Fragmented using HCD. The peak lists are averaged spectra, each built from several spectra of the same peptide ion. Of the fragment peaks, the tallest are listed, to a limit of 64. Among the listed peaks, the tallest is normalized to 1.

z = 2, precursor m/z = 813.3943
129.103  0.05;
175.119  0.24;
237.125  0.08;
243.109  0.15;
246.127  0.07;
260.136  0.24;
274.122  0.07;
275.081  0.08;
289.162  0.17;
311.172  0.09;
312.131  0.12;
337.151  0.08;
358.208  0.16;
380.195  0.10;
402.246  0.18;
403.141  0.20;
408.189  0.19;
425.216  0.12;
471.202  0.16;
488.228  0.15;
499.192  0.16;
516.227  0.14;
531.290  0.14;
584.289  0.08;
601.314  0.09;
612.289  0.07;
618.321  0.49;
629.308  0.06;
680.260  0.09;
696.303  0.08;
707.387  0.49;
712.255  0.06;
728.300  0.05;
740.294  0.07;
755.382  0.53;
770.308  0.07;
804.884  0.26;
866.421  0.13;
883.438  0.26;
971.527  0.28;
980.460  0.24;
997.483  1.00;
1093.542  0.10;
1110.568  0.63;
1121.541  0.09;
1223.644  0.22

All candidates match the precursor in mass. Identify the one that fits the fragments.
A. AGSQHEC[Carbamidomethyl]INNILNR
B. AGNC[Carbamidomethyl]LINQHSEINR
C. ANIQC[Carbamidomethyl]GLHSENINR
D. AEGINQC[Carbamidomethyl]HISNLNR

The peptide is AGNC[Carbamidomethyl]LINQHSEINR (B). Matched b and y fragment ions: 5 for A, 14 for B, 3 for C and 3 for D.

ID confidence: confident, 99%
What each peak is: y1 +R (175.12), y2 +N (289.16), y3 +I (402.25), y4 +E (531.29), y5 +S (618.32), y6 +H (755.38), y7 +Q (883.44), y8 +N (997.48), y9 +I (1110.57), y10 +L (1223.64), b3 +AGN (243.11), b4 +C[Carbamidomethyl] (403.14), b5 +L (516.23), b6 +I (629.31), y7-NH3 (866.42), y8-NH3 (980.46), y9-NH3 (1093.54), a5 (488.23), a6 (601.31), precursor-NH3^2 (804.88), internal C[Carbamidomethyl]L-CO (246.13), internal C[Carbamidomethyl]L (274.12), internal NC[Carbamidomethyl] (275.08)